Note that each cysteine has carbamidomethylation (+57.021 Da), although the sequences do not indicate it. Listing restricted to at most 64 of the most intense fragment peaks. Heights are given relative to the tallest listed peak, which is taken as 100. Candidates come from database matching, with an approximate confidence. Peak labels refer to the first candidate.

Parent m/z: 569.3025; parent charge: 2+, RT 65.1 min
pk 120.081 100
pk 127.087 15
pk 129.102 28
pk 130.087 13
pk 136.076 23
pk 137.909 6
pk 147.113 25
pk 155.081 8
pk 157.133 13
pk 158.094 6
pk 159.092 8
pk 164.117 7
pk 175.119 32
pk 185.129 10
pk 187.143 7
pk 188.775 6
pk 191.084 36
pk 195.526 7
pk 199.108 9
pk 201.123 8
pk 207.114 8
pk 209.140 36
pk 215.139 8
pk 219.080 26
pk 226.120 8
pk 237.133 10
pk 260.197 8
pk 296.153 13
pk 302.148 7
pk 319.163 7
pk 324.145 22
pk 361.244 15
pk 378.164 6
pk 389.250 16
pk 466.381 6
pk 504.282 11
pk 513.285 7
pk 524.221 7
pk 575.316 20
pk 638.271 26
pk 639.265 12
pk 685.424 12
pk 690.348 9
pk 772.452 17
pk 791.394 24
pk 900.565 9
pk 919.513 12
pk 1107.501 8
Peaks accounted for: y1 +K 147.113; y2 +L 260.197; y3 +T 361.244; y7 685.424; y8 +S 772.452; b2 +M[Oxidation]A 219.080; y1-H2O 129.102; y1-NH3 130.087; b2-CH4SO 155.081; b3-CH4SO 302.148; a2 191.084; GPA internal 226.120; imm(F) 120.081
Interpretation: M[Oxidation]AFSGPAVTLK (99%)
Precursor mass error: +0.4 ppm | Share of listed intensity explained: 41% | Protein match: 4-hydroxy-4-methyl-2-oxoglutarate aldolase (rraA, Q1LNL1) | Location: 39-49 | Neutral mass: 1136.590 Da

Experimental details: The biological material was derived from Cupriavidus metallidurans CH34. Conditions of this sample: medium: Tris-buffered mineral salt medium with sodium gluconate. The peptides come from proteins digested with trypsin. Mass spectrometer Orbitrap Exploris 480, fragmentation HCD.